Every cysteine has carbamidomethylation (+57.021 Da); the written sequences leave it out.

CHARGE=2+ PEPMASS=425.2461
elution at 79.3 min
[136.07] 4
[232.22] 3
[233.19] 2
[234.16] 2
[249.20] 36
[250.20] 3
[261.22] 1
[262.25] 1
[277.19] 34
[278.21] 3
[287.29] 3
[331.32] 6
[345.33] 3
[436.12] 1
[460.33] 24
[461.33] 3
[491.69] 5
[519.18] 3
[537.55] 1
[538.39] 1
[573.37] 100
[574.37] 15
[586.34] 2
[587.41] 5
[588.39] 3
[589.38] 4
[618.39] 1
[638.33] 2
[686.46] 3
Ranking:
  YLIEVGR [secure, 99%]
Modified residues: none
Molecular formula: C39H64N10O11
Matched intensity: 85%
Bonds covered: 5 of 6
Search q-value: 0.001
Source protein: FecR protein domain-containing protein (Bd3031, Q6MIW4)
Position in protein: 845-851
Residues whose order the peaks leave open: G6-R7
Peak assignments:
  232.22 y2+
  331.32 y3+
  460.33 y4+
  573.37 y5+
  287.29 y5++
  686.46 y6+
  277.19 b2+
  519.18 b4+
  618.39 b5+
  249.20 a2+
  461.33 y4+ isotope
  574.37 y5+ isotope

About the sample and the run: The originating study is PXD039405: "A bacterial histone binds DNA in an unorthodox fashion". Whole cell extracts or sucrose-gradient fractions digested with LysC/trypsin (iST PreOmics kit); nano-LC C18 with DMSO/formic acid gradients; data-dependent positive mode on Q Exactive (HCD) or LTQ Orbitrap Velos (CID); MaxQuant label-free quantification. Experimental condition: organism: Bdellovibrio bacteriovorus; material: cells; extract: sucrose gradient top fraction (soluble cytosolic proteins); method: LTQ Orbitrap Velos, CID, 120 min stepped gradient. Digestion: trypsin. Which fragmentation method? CID. Expect fragment mass errors of up to 0.5 m/z.